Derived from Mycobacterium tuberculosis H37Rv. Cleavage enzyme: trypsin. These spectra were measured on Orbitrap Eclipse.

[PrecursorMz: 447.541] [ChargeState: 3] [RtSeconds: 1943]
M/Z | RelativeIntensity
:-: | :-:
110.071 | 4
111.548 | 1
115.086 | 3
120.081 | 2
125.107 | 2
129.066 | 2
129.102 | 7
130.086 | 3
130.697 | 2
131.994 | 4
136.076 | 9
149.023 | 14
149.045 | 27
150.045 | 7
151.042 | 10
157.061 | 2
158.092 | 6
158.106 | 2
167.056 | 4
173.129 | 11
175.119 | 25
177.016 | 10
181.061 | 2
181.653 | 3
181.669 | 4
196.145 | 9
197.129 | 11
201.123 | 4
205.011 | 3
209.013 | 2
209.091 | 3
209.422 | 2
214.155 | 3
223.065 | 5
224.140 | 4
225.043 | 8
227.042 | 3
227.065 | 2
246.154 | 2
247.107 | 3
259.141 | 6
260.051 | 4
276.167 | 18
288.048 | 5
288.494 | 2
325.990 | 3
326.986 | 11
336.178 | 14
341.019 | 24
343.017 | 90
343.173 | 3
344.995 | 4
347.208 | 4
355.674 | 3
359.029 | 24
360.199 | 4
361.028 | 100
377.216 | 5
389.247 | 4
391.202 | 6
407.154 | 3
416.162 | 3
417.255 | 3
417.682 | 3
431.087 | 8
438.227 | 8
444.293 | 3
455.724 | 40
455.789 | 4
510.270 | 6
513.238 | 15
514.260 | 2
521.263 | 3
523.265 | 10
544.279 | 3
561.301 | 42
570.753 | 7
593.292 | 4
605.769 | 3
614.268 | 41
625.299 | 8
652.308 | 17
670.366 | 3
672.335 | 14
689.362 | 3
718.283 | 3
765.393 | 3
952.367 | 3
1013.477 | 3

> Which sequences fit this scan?
LSDDERDYATR - secure, 99%

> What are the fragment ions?
175.119 -> y_1 +R, 276.167 -> y_2 +T, 347.208 -> y_3 +A, 510.270 -> y_4 +Y, 625.299 -> y_5 +D, 391.202 -> y_6^2+ +R, 455.724 -> y_7^2+ +E, 513.238 -> y_8^2+ +D, 570.753 -> y_9^2+ +D, 614.268 -> y_10^2+ +S, 201.123 -> b_2 +LS, 158.092 -> y_1-NH3, 259.141 -> y_2-NH3, 173.129 -> a_2, 136.076 -> immonium Y

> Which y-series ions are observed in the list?
y1, y2, y3, y4, y5, y6, y7, y8, y9 and y10.

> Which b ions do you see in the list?
b2.

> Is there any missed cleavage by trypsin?
Yes, 1: after R6.

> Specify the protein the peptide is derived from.
R2-like ligand binding oxidase (nrdB, P9WH69), residues 49 to 59.